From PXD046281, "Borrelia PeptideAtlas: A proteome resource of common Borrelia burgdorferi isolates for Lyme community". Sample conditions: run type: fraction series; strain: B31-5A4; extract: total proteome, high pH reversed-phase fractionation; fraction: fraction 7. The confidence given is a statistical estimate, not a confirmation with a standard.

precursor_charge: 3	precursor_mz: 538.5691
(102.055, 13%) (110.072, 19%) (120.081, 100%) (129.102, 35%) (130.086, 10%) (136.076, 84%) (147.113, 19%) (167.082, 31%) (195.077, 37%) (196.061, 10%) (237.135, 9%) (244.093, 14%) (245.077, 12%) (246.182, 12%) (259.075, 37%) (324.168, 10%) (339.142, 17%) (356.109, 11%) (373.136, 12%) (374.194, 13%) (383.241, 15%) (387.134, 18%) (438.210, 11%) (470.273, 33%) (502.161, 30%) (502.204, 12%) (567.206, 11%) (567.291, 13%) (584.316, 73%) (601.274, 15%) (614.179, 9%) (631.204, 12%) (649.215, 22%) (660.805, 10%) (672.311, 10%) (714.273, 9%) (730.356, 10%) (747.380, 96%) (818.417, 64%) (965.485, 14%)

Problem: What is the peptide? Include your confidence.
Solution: EM[Oxidation]QDEFAYNSHVK (prob. 0.99)

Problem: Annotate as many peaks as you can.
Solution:
- 102.055: a1
- 110.072: Imm-H
- 120.081: Imm-F
- 129.102: y1-H2O
- 130.086: y1-NH3
- 136.076: Imm-Y
- 147.113: y1
- 237.135: internal HV
- 244.093: internal QD
- 245.077: internal DE
- 246.182: y2
- 259.075: b2-H2O
- 324.168: internal SHV
- 339.142: internal NSH
- 373.136: internal QDE
- 374.194: y6^2
- 383.241: y3
- 387.134: b3-H2O
- 438.210: internal NSHV
- 470.273: y4
- 502.161: b4-H2O
- 502.204: internal YNSH
- 567.291: y5-NH3
- 584.316: y5
- 631.204: b5-H2O
- 649.215: b5
- 730.356: y6-NH3
- 747.380: y6
- 818.417: y7
- 965.485: y8